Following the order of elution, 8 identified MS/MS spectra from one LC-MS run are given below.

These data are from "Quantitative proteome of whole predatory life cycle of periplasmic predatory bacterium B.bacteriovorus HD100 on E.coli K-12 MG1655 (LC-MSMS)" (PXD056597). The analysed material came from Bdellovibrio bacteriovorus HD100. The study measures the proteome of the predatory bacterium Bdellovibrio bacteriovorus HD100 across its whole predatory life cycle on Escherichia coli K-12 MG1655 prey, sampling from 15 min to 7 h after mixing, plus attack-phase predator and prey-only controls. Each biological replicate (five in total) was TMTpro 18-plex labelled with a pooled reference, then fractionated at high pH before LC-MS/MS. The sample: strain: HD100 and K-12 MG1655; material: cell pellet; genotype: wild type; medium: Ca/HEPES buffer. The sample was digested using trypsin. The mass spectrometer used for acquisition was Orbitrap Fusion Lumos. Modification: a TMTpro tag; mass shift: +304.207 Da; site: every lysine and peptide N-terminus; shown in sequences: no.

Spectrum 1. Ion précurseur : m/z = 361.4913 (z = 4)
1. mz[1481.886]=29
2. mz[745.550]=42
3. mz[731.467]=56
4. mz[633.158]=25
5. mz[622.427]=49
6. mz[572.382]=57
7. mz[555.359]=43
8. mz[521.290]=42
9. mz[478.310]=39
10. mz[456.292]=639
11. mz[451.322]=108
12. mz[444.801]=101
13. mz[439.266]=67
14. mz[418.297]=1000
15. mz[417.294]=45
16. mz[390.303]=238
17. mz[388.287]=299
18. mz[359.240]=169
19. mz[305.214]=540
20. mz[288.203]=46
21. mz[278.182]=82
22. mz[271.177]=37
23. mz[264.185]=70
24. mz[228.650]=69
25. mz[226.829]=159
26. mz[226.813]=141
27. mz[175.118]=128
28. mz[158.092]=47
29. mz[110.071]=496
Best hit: LHKPALR (secure)
Assigned peaks:
1. mz[1481.886]=29 [unassigned]
2. mz[745.550]=42 [unassigned]
3. mz[731.467]=56 [unassigned]
4. mz[633.158]=25 [unassigned]
5. mz[622.427]=49 [unassigned]
6. mz[572.382]=57 [unassigned]
7. mz[555.359]=43 [b2]
8. mz[521.290]=42 [unassigned]
9. mz[478.310]=39 [unassigned]
10. mz[456.292]=639 [y4]
11. mz[451.322]=108 [unassigned]
12. mz[444.801]=101 [y5²⁺]
13. mz[439.266]=67 [y4-NH3]
14. mz[418.297]=1000 [b1]
15. mz[417.294]=45 [unassigned]
16. mz[390.303]=238 [a1]
17. mz[388.287]=299 [unassigned]
18. mz[359.240]=169 [y3]
19. mz[305.214]=540 [tag ion]
20. mz[288.203]=46 [y2]
21. mz[278.182]=82 [b2²⁺]
22. mz[271.177]=37 [y2-NH3]
23. mz[264.185]=70 [unassigned]
24. mz[228.650]=69 [y4²⁺]
25. mz[226.829]=159 [unassigned]
26. mz[226.813]=141 [unassigned]
27. mz[175.118]=128 [y1]
28. mz[158.092]=47 [y1-NH3]
29. mz[110.071]=496 [Imm-H]

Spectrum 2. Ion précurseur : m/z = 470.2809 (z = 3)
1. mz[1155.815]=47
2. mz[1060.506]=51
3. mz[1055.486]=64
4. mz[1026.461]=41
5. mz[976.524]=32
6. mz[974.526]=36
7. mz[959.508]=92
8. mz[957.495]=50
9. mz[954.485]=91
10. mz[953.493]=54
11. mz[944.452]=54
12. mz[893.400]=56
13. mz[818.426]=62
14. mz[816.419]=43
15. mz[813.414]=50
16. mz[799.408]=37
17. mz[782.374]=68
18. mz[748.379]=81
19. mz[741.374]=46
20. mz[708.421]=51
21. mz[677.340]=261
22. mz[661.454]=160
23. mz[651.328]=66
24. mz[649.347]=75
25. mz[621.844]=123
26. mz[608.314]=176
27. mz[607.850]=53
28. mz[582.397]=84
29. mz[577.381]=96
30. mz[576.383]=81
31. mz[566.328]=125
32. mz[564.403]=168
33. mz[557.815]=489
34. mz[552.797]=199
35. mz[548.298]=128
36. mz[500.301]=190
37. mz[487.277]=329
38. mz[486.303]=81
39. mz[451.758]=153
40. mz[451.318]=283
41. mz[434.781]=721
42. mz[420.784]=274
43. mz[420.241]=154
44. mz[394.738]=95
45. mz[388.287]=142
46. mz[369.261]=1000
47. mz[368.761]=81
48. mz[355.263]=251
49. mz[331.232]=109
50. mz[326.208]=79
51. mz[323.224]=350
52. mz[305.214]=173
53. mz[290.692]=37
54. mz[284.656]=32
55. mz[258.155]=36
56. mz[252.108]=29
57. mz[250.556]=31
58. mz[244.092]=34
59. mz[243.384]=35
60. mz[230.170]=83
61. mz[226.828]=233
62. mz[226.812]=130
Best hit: DQEAPLK (secure)
Assigned peaks:
1. mz[1155.815]=47 [unassigned]
2. mz[1060.506]=51 [unassigned]
3. mz[1055.486]=64 [unassigned]
4. mz[1026.461]=41 [unassigned]
5. mz[976.524]=32 [unassigned]
6. mz[974.526]=36 [unassigned]
7. mz[959.508]=92 [unassigned]
8. mz[957.495]=50 [unassigned]
9. mz[954.485]=91 [unassigned]
10. mz[953.493]=54 [unassigned]
11. mz[944.452]=54 [unassigned]
12. mz[893.400]=56 [unassigned]
13. mz[818.426]=62 [unassigned]
14. mz[816.419]=43 [unassigned]
15. mz[813.414]=50 [unassigned]
16. mz[799.408]=37 [unassigned]
17. mz[782.374]=68 [unassigned]
18. mz[748.379]=81 [b4]
19. mz[741.374]=46 [unassigned]
20. mz[708.421]=51 [unassigned]
21. mz[677.340]=261 [b3]
22. mz[661.454]=160 [y3]
23. mz[651.328]=66 [unassigned]
24. mz[649.347]=75 [a3]
25. mz[621.844]=123 [unassigned]
26. mz[608.314]=176 [unassigned]
27. mz[607.850]=53 [unassigned]
28. mz[582.397]=84 [unassigned]
29. mz[577.381]=96 [unassigned]
30. mz[576.383]=81 [unassigned]
31. mz[566.328]=125 [unassigned]
32. mz[564.403]=168 [y2]
33. mz[557.815]=489 [unassigned]
34. mz[552.797]=199 [unassigned]
35. mz[548.298]=128 [b2]
36. mz[500.301]=190 [unassigned]
37. mz[487.277]=329 [unassigned]
38. mz[486.303]=81 [unassigned]
39. mz[451.758]=153 [unassigned]
40. mz[451.318]=283 [y1]
41. mz[434.781]=721 [unassigned]
42. mz[420.784]=274 [unassigned]
43. mz[420.241]=154 [b1]
44. mz[394.738]=95 [unassigned]
45. mz[388.287]=142 [unassigned]
46. mz[369.261]=1000 [unassigned]
47. mz[368.761]=81 [unassigned]
48. mz[355.263]=251 [unassigned]
49. mz[331.232]=109 [y3²⁺]
50. mz[326.208]=79 [unassigned]
51. mz[323.224]=350 [unassigned]
52. mz[305.214]=173 [tag ion]
53. mz[290.692]=37 [unassigned]
54. mz[284.656]=32 [unassigned]
55. mz[258.155]=36 [unassigned]
56. mz[252.108]=29 [unassigned]
57. mz[250.556]=31 [unassigned]
58. mz[244.092]=34 [unassigned]
59. mz[243.384]=35 [unassigned]
60. mz[230.170]=83 [unassigned]
61. mz[226.828]=233 [unassigned]
62. mz[226.812]=130 [unassigned]

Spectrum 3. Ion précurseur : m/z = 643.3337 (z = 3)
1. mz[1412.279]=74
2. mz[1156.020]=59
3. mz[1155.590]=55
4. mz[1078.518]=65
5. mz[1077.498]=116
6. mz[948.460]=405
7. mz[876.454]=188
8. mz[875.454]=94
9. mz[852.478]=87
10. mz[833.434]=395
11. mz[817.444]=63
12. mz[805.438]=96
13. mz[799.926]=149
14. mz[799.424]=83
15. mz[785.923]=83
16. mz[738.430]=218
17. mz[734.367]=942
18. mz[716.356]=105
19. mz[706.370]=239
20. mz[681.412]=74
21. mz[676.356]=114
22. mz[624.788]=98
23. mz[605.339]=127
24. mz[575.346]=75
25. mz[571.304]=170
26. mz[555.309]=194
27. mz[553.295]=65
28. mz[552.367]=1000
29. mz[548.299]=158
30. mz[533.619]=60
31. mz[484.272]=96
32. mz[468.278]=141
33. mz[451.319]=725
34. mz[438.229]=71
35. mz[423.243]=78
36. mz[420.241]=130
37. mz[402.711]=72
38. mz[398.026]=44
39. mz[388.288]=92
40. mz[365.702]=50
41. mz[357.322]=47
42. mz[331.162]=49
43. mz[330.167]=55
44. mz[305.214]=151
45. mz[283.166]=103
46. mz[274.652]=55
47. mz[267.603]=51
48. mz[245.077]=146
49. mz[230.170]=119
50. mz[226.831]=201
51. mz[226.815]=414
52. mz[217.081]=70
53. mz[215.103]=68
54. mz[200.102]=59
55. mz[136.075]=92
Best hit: DQQQAISTM[Oxidation]PGIYR (probable)
Assigned peaks:
1. mz[1412.279]=74 [unassigned]
2. mz[1156.020]=59 [unassigned]
3. mz[1155.590]=55 [unassigned]
4. mz[1078.518]=65 [unassigned]
5. mz[1077.498]=116 [unassigned]
6. mz[948.460]=405 [unassigned]
7. mz[876.454]=188 [y8-CH4SO]
8. mz[875.454]=94 [b5]
9. mz[852.478]=87 [unassigned]
10. mz[833.434]=395 [unassigned]
11. mz[817.444]=63 [unassigned]
12. mz[805.438]=96 [unassigned]
13. mz[799.926]=149 [unassigned]
14. mz[799.424]=83 [unassigned]
15. mz[785.923]=83 [unassigned]
16. mz[738.430]=218 [unassigned]
17. mz[734.367]=942 [unassigned]
18. mz[716.356]=105 [unassigned]
19. mz[706.370]=239 [unassigned]
20. mz[681.412]=74 [unassigned]
21. mz[676.356]=114 [b3]
22. mz[624.788]=98 [unassigned]
23. mz[605.339]=127 [y5]
24. mz[575.346]=75 [unassigned]
25. mz[571.304]=170 [unassigned]
26. mz[555.309]=194 [unassigned]
27. mz[553.295]=65 [unassigned]
28. mz[552.367]=1000 [unassigned]
29. mz[548.299]=158 [b2]
30. mz[533.619]=60 [unassigned]
31. mz[484.272]=96 [unassigned]
32. mz[468.278]=141 [unassigned]
33. mz[451.319]=725 [unassigned]
34. mz[438.229]=71 [unassigned]
35. mz[423.243]=78 [unassigned]
36. mz[420.241]=130 [b1]
37. mz[402.711]=72 [unassigned]
38. mz[398.026]=44 [unassigned]
39. mz[388.288]=92 [unassigned]
40. mz[365.702]=50 [unassigned]
41. mz[357.322]=47 [unassigned]
42. mz[331.162]=49 [unassigned]
43. mz[330.167]=55 [unassigned]
44. mz[305.214]=151 [tag ion]
45. mz[283.166]=103 [unassigned]
46. mz[274.652]=55 [unassigned]
47. mz[267.603]=51 [unassigned]
48. mz[245.077]=146 [unassigned]
49. mz[230.170]=119 [unassigned]
50. mz[226.831]=201 [unassigned]
51. mz[226.815]=414 [unassigned]
52. mz[217.081]=70 [unassigned]
53. mz[215.103]=68 [unassigned]
54. mz[200.102]=59 [unassigned]
55. mz[136.075]=92 [Imm-Y]

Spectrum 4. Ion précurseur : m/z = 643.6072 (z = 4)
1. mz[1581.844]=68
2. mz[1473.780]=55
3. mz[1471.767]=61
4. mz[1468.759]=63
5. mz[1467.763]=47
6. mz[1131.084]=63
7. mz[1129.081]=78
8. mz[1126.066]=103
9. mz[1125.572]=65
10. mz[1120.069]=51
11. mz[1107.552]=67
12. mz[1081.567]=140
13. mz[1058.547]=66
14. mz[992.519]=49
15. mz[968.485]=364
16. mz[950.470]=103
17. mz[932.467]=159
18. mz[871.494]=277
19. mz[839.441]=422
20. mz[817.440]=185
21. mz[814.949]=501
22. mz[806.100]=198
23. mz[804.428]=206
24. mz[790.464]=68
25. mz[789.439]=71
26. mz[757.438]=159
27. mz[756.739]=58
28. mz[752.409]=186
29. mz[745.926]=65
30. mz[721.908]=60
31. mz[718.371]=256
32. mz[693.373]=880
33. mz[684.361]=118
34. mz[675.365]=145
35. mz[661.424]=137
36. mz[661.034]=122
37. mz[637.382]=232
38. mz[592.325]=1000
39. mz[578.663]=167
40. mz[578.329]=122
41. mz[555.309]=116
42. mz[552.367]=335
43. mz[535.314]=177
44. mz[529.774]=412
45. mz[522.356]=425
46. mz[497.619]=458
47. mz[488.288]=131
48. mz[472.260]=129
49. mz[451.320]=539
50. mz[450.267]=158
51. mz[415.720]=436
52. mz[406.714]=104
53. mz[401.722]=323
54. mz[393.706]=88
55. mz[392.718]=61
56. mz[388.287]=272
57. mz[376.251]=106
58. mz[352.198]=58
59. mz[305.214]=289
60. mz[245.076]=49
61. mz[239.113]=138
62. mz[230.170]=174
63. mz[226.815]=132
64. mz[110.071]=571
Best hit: ATDTHLDKIESDDAK (secure)
Assigned peaks:
1. mz[1581.844]=68 [unassigned]
2. mz[1473.780]=55 [unassigned]
3. mz[1471.767]=61 [unassigned]
4. mz[1468.759]=63 [unassigned]
5. mz[1467.763]=47 [unassigned]
6. mz[1131.084]=63 [unassigned]
7. mz[1129.081]=78 [unassigned]
8. mz[1126.066]=103 [unassigned]
9. mz[1125.572]=65 [unassigned]
10. mz[1120.069]=51 [unassigned]
11. mz[1107.552]=67 [unassigned]
12. mz[1081.567]=140 [y7]
13. mz[1058.547]=66 [b7]
14. mz[992.519]=49 [unassigned]
15. mz[968.485]=364 [y6]
16. mz[950.470]=103 [y6-H2O]
17. mz[932.467]=159 [unassigned]
18. mz[871.494]=277 [y10²⁺]
19. mz[839.441]=422 [y5]
20. mz[817.440]=185 [unassigned]
21. mz[814.949]=501 [y9²⁺]
22. mz[806.100]=198 [unassigned]
23. mz[804.428]=206 [unassigned]
24. mz[790.464]=68 [int DKIE]
25. mz[789.439]=71 [unassigned]
26. mz[757.438]=159 [y8²⁺]
27. mz[756.739]=58 [unassigned]
28. mz[752.409]=186 [y4]
29. mz[745.926]=65 [b8²⁺]
30. mz[721.908]=60 [unassigned]
31. mz[718.371]=256 [unassigned]
32. mz[693.373]=880 [b4]
33. mz[684.361]=118 [unassigned]
34. mz[675.365]=145 [b4-H2O]
35. mz[661.424]=137 [int LDK]
36. mz[661.034]=122 [unassigned]
37. mz[637.382]=232 [y3]
38. mz[592.325]=1000 [b3]
39. mz[578.663]=167 [b10³⁺+i]
40. mz[578.329]=122 [b10³⁺]
41. mz[555.309]=116 [unassigned]
42. mz[552.367]=335 [unassigned]
43. mz[535.314]=177 [b9³⁺]
44. mz[529.774]=412 [b7²⁺]
45. mz[522.356]=425 [y2]
46. mz[497.619]=458 [b8³⁺]
47. mz[488.288]=131 [unassigned]
48. mz[472.260]=129 [b6²⁺]
49. mz[451.320]=539 [y1]
50. mz[450.267]=158 [unassigned]
51. mz[415.720]=436 [b5²⁺]
52. mz[406.714]=104 [b5-H2O²⁺]
53. mz[401.722]=323 [unassigned]
54. mz[393.706]=88 [unassigned]
55. mz[392.718]=61 [unassigned]
56. mz[388.287]=272 [unassigned]
57. mz[376.251]=106 [b1]
58. mz[352.198]=58 [int THL]
59. mz[305.214]=289 [tag ion]
60. mz[245.076]=49 [unassigned]
61. mz[239.113]=138 [int TH]
62. mz[230.170]=174 [unassigned]
63. mz[226.815]=132 [unassigned]
64. mz[110.071]=571 [Imm-H]

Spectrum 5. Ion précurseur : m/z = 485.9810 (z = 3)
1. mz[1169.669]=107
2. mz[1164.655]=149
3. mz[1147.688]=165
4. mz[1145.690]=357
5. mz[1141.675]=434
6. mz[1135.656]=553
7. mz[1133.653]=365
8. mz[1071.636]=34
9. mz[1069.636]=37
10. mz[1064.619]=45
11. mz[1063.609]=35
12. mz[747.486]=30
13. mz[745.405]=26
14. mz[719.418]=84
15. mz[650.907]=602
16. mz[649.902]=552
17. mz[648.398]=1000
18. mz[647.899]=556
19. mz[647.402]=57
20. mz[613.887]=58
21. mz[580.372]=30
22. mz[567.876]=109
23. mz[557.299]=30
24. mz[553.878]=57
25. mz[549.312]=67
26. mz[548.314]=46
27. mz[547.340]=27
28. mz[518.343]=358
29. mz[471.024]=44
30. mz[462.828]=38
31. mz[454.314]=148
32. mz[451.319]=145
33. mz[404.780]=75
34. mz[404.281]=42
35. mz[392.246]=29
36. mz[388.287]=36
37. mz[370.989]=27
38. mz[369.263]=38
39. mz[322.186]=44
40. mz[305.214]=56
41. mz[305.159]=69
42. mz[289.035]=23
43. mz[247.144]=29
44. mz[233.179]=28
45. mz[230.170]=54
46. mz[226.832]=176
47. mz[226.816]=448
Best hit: KAVQVFR (probable)
Assigned peaks:
1. mz[1169.669]=107 [unassigned]
2. mz[1164.655]=149 [unassigned]
3. mz[1147.688]=165 [unassigned]
4. mz[1145.690]=357 [unassigned]
5. mz[1141.675]=434 [unassigned]
6. mz[1135.656]=553 [unassigned]
7. mz[1133.653]=365 [unassigned]
8. mz[1071.636]=34 [unassigned]
9. mz[1069.636]=37 [unassigned]
10. mz[1064.619]=45 [unassigned]
11. mz[1063.609]=35 [unassigned]
12. mz[747.486]=30 [unassigned]
13. mz[745.405]=26 [unassigned]
14. mz[719.418]=84 [y6]
15. mz[650.907]=602 [unassigned]
16. mz[649.902]=552 [unassigned]
17. mz[648.398]=1000 [unassigned]
18. mz[647.899]=556 [unassigned]
19. mz[647.402]=57 [unassigned]
20. mz[613.887]=58 [unassigned]
21. mz[580.372]=30 [unassigned]
22. mz[567.876]=109 [b5²⁺]
23. mz[557.299]=30 [unassigned]
24. mz[553.878]=57 [unassigned]
25. mz[549.312]=67 [y4]
26. mz[548.314]=46 [unassigned]
27. mz[547.340]=27 [unassigned]
28. mz[518.343]=358 [b4²⁺]
29. mz[471.024]=44 [unassigned]
30. mz[462.828]=38 [unassigned]
31. mz[454.314]=148 [b3²⁺]
32. mz[451.319]=145 [unassigned]
33. mz[404.780]=75 [b2²⁺]
34. mz[404.281]=42 [unassigned]
35. mz[392.246]=29 [unassigned]
36. mz[388.287]=36 [unassigned]
37. mz[370.989]=27 [unassigned]
38. mz[369.263]=38 [b1²⁺]
39. mz[322.186]=44 [y2]
40. mz[305.214]=56 [tag ion]
41. mz[305.159]=69 [y2-NH3]
42. mz[289.035]=23 [unassigned]
43. mz[247.144]=29 [unassigned]
44. mz[233.179]=28 [unassigned]
45. mz[230.170]=54 [unassigned]
46. mz[226.832]=176 [unassigned]
47. mz[226.816]=448 [unassigned]

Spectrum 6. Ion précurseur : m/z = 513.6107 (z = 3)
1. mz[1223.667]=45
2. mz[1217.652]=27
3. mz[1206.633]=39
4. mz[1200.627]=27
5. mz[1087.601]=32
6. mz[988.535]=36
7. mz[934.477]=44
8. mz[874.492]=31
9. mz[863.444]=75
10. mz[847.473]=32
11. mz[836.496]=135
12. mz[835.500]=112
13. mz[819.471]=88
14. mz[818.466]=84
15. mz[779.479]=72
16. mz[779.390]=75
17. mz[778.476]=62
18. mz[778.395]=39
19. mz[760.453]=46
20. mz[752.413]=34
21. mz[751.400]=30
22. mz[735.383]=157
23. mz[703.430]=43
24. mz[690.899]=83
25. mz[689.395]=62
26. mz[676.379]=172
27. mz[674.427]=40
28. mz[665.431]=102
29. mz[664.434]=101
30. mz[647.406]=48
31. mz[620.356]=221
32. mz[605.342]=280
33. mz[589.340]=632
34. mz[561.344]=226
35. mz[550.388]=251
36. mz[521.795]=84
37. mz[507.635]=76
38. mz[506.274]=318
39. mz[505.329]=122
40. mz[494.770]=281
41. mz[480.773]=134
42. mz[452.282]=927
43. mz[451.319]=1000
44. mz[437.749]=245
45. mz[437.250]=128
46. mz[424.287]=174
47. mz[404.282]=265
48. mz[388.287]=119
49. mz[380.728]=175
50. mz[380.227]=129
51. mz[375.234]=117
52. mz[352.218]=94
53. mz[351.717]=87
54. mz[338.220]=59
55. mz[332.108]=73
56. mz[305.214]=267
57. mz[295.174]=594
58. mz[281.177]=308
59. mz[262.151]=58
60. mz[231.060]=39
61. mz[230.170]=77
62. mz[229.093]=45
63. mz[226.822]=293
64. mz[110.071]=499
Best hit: VTDDQAVMLSR (secure)
Assigned peaks:
1. mz[1223.667]=45 [unassigned]
2. mz[1217.652]=27 [unassigned]
3. mz[1206.633]=39 [unassigned]
4. mz[1200.627]=27 [unassigned]
5. mz[1087.601]=32 [unassigned]
6. mz[988.535]=36 [unassigned]
7. mz[934.477]=44 [b6]
8. mz[874.492]=31 [unassigned]
9. mz[863.444]=75 [b5]
10. mz[847.473]=32 [unassigned]
11. mz[836.496]=135 [unassigned]
12. mz[835.500]=112 [unassigned]
13. mz[819.471]=88 [unassigned]
14. mz[818.466]=84 [unassigned]
15. mz[779.479]=72 [unassigned]
16. mz[779.390]=75 [unassigned]
17. mz[778.476]=62 [unassigned]
18. mz[778.395]=39 [unassigned]
19. mz[760.453]=46 [unassigned]
20. mz[752.413]=34 [unassigned]
21. mz[751.400]=30 [unassigned]
22. mz[735.383]=157 [b4]
23. mz[703.430]=43 [unassigned]
24. mz[690.899]=83 [unassigned]
25. mz[689.395]=62 [unassigned]
26. mz[676.379]=172 [y6]
27. mz[674.427]=40 [unassigned]
28. mz[665.431]=102 [unassigned]
29. mz[664.434]=101 [unassigned]
30. mz[647.406]=48 [unassigned]
31. mz[620.356]=221 [b3]
32. mz[605.342]=280 [y5]
33. mz[589.340]=632 [unassigned]
34. mz[561.344]=226 [unassigned]
35. mz[550.388]=251 [unassigned]
36. mz[521.795]=84 [unassigned]
37. mz[507.635]=76 [unassigned]
38. mz[506.274]=318 [y4]
39. mz[505.329]=122 [b2]
40. mz[494.770]=281 [unassigned]
41. mz[480.773]=134 [unassigned]
42. mz[452.282]=927 [unassigned]
43. mz[451.319]=1000 [unassigned]
44. mz[437.749]=245 [unassigned]
45. mz[437.250]=128 [unassigned]
46. mz[424.287]=174 [unassigned]
47. mz[404.282]=265 [b1]
48. mz[388.287]=119 [unassigned]
49. mz[380.728]=175 [unassigned]
50. mz[380.227]=129 [unassigned]
51. mz[375.234]=117 [y3]
52. mz[352.218]=94 [unassigned]
53. mz[351.717]=87 [unassigned]
54. mz[338.220]=59 [unassigned]
55. mz[332.108]=73 [unassigned]
56. mz[305.214]=267 [tag ion]
57. mz[295.174]=594 [unassigned]
58. mz[281.177]=308 [unassigned]
59. mz[262.151]=58 [y2]
60. mz[231.060]=39 [unassigned]
61. mz[230.170]=77 [unassigned]
62. mz[229.093]=45 [unassigned]
63. mz[226.822]=293 [unassigned]
64. mz[110.071]=499 [unassigned]

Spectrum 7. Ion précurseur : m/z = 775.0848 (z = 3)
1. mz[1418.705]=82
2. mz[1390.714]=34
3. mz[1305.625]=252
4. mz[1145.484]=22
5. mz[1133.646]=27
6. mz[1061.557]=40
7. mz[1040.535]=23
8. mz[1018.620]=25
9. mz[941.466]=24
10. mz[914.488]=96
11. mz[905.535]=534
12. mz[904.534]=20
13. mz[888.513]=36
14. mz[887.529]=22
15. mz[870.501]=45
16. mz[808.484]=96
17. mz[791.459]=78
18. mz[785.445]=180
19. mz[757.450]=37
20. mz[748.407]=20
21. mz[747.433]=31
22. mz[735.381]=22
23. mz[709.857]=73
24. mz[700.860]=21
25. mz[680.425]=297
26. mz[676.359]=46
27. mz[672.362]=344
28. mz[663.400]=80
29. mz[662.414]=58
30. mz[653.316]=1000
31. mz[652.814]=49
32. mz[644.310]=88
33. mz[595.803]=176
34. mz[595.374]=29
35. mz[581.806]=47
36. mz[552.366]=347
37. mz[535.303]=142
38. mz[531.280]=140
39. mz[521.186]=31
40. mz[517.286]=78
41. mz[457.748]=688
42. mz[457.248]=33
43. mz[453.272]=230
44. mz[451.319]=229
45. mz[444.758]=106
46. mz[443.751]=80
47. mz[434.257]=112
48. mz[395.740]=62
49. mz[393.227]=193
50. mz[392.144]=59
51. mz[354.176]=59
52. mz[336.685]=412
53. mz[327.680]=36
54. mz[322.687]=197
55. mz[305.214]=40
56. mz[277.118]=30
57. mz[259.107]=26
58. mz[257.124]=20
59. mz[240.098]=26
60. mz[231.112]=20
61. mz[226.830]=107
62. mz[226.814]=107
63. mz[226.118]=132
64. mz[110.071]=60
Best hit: ETHIEFEDLPQQTK (secure)
Assigned peaks:
1. mz[1418.705]=82 [b9]
2. mz[1390.714]=34 [a9]
3. mz[1305.625]=252 [b8]
4. mz[1145.484]=22 [unassigned]
5. mz[1133.646]=27 [y7]
6. mz[1061.557]=40 [b6]
7. mz[1040.535]=23 [unassigned]
8. mz[1018.620]=25 [y6]
9. mz[941.466]=24 [unassigned]
10. mz[914.488]=96 [b5]
11. mz[905.535]=534 [y5]
12. mz[904.534]=20 [unassigned]
13. mz[888.513]=36 [y5-NH3]
14. mz[887.529]=22 [y5-H2O]
15. mz[870.501]=45 [unassigned]
16. mz[808.484]=96 [y4]
17. mz[791.459]=78 [y4-NH3]
18. mz[785.445]=180 [b4]
19. mz[757.450]=37 [a4]
20. mz[748.407]=20 [unassigned]
21. mz[747.433]=31 [unassigned]
22. mz[735.381]=22 [unassigned]
23. mz[709.857]=73 [b9²⁺]
24. mz[700.860]=21 [unassigned]
25. mz[680.425]=297 [y3]
26. mz[676.359]=46 [unassigned]
27. mz[672.362]=344 [b3]
28. mz[663.400]=80 [y3-NH3]
29. mz[662.414]=58 [y3-H2O]
30. mz[653.316]=1000 [b8²⁺]
31. mz[652.814]=49 [unassigned]
32. mz[644.310]=88 [b8-H2O²⁺]
33. mz[595.803]=176 [b7²⁺]
34. mz[595.374]=29 [unassigned]
35. mz[581.806]=47 [unassigned]
36. mz[552.366]=347 [y2]
37. mz[535.303]=142 [b2]
38. mz[531.280]=140 [b6²⁺]
39. mz[521.186]=31 [int EFED]
40. mz[517.286]=78 [unassigned]
41. mz[457.748]=688 [b5²⁺]
42. mz[457.248]=33 [unassigned]
43. mz[453.272]=230 [y5²⁺]
44. mz[451.319]=229 [y1]
45. mz[444.758]=106 [y5-NH3²⁺]
46. mz[443.751]=80 [unassigned]
47. mz[434.257]=112 [b1]
48. mz[395.740]=62 [y4-H2O²⁺]
49. mz[393.227]=193 [b4²⁺]
50. mz[392.144]=59 [int FED]
51. mz[354.176]=59 [int PQQ]
52. mz[336.685]=412 [b3²⁺]
53. mz[327.680]=36 [b3-H2O²⁺]
54. mz[322.687]=197 [unassigned]
55. mz[305.214]=40 [tag ion]
56. mz[277.118]=30 [int EF]
57. mz[259.107]=26 [int EF-H2O]
58. mz[257.124]=20 [int QQ]
59. mz[240.098]=26 [unassigned]
60. mz[231.112]=20 [unassigned]
61. mz[226.830]=107 [unassigned]
62. mz[226.814]=107 [unassigned]
63. mz[226.118]=132 [int PQ]
64. mz[110.071]=60 [Imm-H]

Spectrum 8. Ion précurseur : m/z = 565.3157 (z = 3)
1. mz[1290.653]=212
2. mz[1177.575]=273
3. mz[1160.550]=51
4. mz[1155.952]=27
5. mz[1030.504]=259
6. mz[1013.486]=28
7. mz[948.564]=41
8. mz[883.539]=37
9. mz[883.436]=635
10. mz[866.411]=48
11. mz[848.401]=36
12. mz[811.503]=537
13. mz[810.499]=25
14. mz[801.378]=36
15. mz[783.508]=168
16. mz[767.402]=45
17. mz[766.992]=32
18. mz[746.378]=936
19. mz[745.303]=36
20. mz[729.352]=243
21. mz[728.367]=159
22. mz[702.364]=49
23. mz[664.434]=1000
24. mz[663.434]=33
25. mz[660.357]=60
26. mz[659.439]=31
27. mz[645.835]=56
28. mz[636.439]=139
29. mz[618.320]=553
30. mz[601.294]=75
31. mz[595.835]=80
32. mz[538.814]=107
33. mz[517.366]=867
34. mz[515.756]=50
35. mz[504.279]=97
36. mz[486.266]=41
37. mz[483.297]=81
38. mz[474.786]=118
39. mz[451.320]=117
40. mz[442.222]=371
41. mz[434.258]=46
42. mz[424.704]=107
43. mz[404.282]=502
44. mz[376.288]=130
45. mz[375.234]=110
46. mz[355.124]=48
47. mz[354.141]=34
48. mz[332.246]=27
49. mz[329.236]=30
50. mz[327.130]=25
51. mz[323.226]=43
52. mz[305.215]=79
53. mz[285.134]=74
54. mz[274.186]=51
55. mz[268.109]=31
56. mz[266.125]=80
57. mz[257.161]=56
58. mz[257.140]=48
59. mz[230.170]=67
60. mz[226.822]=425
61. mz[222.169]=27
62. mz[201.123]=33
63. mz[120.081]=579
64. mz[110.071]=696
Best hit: VLFFHQNETVR (secure)
Assigned peaks:
1. mz[1290.653]=212 [y10]
2. mz[1177.575]=273 [y9]
3. mz[1160.550]=51 [y9-NH3]
4. mz[1155.952]=27 [unassigned]
5. mz[1030.504]=259 [y8]
6. mz[1013.486]=28 [y8-NH3]
7. mz[948.564]=41 [b5]
8. mz[883.539]=37 [unassigned]
9. mz[883.436]=635 [y7]
10. mz[866.411]=48 [y7-NH3]
11. mz[848.401]=36 [unassigned]
12. mz[811.503]=537 [b4]
13. mz[810.499]=25 [unassigned]
14. mz[801.378]=36 [unassigned]
15. mz[783.508]=168 [a4]
16. mz[767.402]=45 [unassigned]
17. mz[766.992]=32 [unassigned]
18. mz[746.378]=936 [y6]
19. mz[745.303]=36 [unassigned]
20. mz[729.352]=243 [y6-NH3]
21. mz[728.367]=159 [y6-H2O]
22. mz[702.364]=49 [b9-NH3²⁺]
23. mz[664.434]=1000 [b3]
24. mz[663.434]=33 [unassigned]
25. mz[660.357]=60 [b8²⁺]
26. mz[659.439]=31 [unassigned]
27. mz[645.835]=56 [y10²⁺]
28. mz[636.439]=139 [a3]
29. mz[618.320]=553 [y5]
30. mz[601.294]=75 [y5-NH3]
31. mz[595.835]=80 [b7²⁺]
32. mz[538.814]=107 [b6²⁺]
33. mz[517.366]=867 [b2]
34. mz[515.756]=50 [y8²⁺]
35. mz[504.279]=97 [y4]
36. mz[486.266]=41 [y4-H2O]
37. mz[483.297]=81 [unassigned]
38. mz[474.786]=118 [b5²⁺]
39. mz[451.320]=117 [unassigned]
40. mz[442.222]=371 [y7²⁺]
41. mz[434.258]=46 [unassigned]
42. mz[424.704]=107 [unassigned]
43. mz[404.282]=502 [b1]
44. mz[376.288]=130 [a1]
45. mz[375.234]=110 [y3]
46. mz[355.124]=48 [unassigned]
47. mz[354.141]=34 [unassigned]
48. mz[332.246]=27 [unassigned]
49. mz[329.236]=30 [unassigned]
50. mz[327.130]=25 [unassigned]
51. mz[323.226]=43 [unassigned]
52. mz[305.215]=79 [tag ion]
53. mz[285.134]=74 [int FH]
54. mz[274.186]=51 [y2]
55. mz[268.109]=31 [unassigned]
56. mz[266.125]=80 [int HQ]
57. mz[257.161]=56 [y2-NH3]
58. mz[257.140]=48 [int FH-CO]
59. mz[230.170]=67 [unassigned]
60. mz[226.822]=425 [unassigned]
61. mz[222.169]=27 [unassigned]
62. mz[201.123]=33 [int TV]
63. mz[120.081]=579 [Imm-F]
64. mz[110.071]=696 [Imm-H]